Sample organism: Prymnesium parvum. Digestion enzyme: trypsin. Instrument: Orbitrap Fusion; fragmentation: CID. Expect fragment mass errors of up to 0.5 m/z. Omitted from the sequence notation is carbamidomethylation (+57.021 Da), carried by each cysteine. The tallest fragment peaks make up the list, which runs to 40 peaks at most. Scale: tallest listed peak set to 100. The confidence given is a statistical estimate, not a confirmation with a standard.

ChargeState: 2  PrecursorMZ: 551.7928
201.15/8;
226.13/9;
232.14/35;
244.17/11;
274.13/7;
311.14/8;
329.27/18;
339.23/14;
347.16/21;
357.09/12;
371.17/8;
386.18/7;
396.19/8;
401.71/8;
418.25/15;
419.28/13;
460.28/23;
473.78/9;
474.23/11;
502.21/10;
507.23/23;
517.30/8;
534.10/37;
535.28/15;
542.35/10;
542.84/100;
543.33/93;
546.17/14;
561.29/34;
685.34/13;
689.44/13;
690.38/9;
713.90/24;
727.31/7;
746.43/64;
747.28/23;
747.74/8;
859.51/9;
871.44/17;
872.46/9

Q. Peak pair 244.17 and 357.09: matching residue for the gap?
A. Gap of 112.92 observed, consistent with residue mass 113.08 for leucine or isoleucine (L/I).

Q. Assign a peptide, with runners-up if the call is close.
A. VGSLGQTLDGR
Chance of being right: 0.99

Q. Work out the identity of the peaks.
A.
* 226.13 = b3-H2O
* 232.14 = y2
* 244.17 = b3
* 329.27 = a4
* 339.23 = b4-H2O
* 347.16 = y3
* 357.09 = b4
* 386.18 = a5
* 396.19 = b5-H2O
* 460.28 = y4
* 473.78 = y9++
* 502.21 = y10++
* 542.35 = b6
* 542.84 = parent-H2O++
* 561.29 = y5
* 689.44 = y6
* 746.43 = y7
* 747.28 = y7 isotope
* 859.51 = y8
* 871.44 = b9
* 872.46 = b9 isotope